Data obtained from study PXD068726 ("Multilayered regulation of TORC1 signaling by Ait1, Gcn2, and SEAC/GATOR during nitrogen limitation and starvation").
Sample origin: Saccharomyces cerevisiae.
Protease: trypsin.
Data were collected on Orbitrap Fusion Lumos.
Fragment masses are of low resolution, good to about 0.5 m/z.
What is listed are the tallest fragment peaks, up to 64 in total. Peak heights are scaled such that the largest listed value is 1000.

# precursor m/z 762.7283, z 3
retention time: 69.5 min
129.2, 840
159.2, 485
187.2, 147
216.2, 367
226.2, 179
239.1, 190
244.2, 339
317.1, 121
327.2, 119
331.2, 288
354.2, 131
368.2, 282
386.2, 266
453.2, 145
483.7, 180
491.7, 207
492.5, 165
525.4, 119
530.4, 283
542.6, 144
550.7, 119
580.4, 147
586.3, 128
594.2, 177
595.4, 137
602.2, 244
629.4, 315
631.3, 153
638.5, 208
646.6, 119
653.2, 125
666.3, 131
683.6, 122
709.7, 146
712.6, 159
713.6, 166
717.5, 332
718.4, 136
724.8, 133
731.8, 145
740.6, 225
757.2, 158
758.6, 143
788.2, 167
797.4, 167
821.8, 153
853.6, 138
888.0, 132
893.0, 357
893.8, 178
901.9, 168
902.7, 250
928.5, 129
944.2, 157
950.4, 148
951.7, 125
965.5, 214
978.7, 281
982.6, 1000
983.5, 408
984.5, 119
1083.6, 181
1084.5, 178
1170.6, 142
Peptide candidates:
- SKTS[Phospho]PIISTAHTPQQVAQSPK (probable, 85%)
- SKTSPIIS[Phospho]TAHTPQQVAQSPK (outside chance, 5%)
- SKTSPIIST[Phospho]AHTPQQVAQSPK (outside chance, 5%)
The peaks do not settle the modification site.
Bond coverage: 13 of 20 | Protein match: Serine/threonine-protein kinase STE20 (STE20, Q03497) | Protein positions: 544-564 | Organism: Saccharomyces cerevisiae | Observed mass: 2285.163 Da
Annotation (top candidate):
129.2, 840 [y1-H2O]
159.2, 485 [b3 2+]
187.2, 147 [?]
216.2, 367 [b2]
226.2, 179 [y2-H2O]
239.1, 190 [?]
244.2, 339 [y2]
317.1, 121 [b3]
327.2, 119 [?]
331.2, 288 [y3]
354.2, 131 [?]
368.2, 282 [?]
386.2, 266 [b4-H3PO4]
453.2, 145 [?]
483.7, 180 [?]
491.7, 207 [?]
492.5, 165 [?]
525.4, 119 [?]
530.4, 283 [y5]
542.6, 144 [y10 2+]
550.7, 119 [?]
580.4, 147 [?]
586.3, 128 [?]
594.2, 177 [?]
595.4, 137 [?]
602.2, 244 [?]
629.4, 315 [y6]
631.3, 153 [?]
638.5, 208 [?]
646.6, 119 [y12 2+]
653.2, 125 [?]
666.3, 131 [a6]
683.6, 122 [?]
709.7, 146 [?]
712.6, 159 [?]
713.6, 166 [?]
717.5, 332 [?]
718.4, 136 [?]
724.8, 133 [?]
731.8, 145 [?]
740.6, 225 [y14 2+]
757.2, 158 [?]
758.6, 143 [?]
788.2, 167 [?]
797.4, 167 [y15 2+]
821.8, 153 [?]
853.6, 138 [y16 2+]
888.0, 132 [?]
893.0, 357 [y17-H2O 2+]
893.8, 178 [?]
901.9, 168 [y17 2+]
902.7, 250 [?]
928.5, 129 [?]
944.2, 157 [?]
950.4, 148 [?]
951.7, 125 [?]
965.5, 214 [y9-NH3]
978.7, 281 [b18 2+]
982.6, 1000 [y9]
983.5, 408 [y9 M+1]
984.5, 119 [?]
1083.6, 181 [y10]
1084.5, 178 [?]
1170.6, 142 [?]